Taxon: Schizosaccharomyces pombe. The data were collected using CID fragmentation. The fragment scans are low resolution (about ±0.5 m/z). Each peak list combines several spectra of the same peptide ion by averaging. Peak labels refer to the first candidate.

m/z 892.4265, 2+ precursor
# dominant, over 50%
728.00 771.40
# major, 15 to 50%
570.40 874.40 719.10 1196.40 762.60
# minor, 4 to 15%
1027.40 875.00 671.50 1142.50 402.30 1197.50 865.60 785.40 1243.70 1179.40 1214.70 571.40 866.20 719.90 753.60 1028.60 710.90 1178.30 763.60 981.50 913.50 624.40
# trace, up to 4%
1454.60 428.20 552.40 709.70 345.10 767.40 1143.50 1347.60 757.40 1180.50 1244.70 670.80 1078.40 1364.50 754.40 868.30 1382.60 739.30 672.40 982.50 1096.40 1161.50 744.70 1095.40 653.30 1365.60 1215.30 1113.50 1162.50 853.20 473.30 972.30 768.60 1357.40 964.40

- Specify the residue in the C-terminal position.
  Lysine, i.e. K.

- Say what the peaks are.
  y3+ +PTK at 345.10, y4+ +G at 402.30, y5+ +A at 473.30, y6+ +P at 570.40, y7+ +T at 671.50, y8+ +N at 785.40, y9+ +Q at 913.50, y10+ +N at 1027.40, y11+ +D at 1142.50, y12+ +T at 1243.70, y14+ +PN at 1454.60, y14++ at 728.00, y15++ +S at 771.40, b7+ at 757.40, b10+ +NQN at 1113.50, b11+ +T at 1214.70, b13+ +PA at 1382.60, y6-H2O+ at 552.40, y8-H2O+ at 767.40, y14-H2O++ at 719.10, y15-H2O++ at 762.60, b6-H2O+ at 624.40, b7-H2O+ at 739.30, b9-H2O+ at 981.50, b10-H2O+ at 1095.40, b10-NH3+ at 1096.40, b11-H2O+ at 1196.40, y6+ isotope at 571.40, y7+ isotope at 672.40, y10+ isotope at 1028.60, y11+ isotope at 1143.50, b11-H2O+ isotope at 1197.50, y12+ isotope at 1244.70

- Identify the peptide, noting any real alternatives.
  ELSPNTDNQNTPAGPTK
Chance of being right: 0.99
Other contenders: nothing close

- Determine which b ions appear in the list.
  b7, b10, b11 and b13.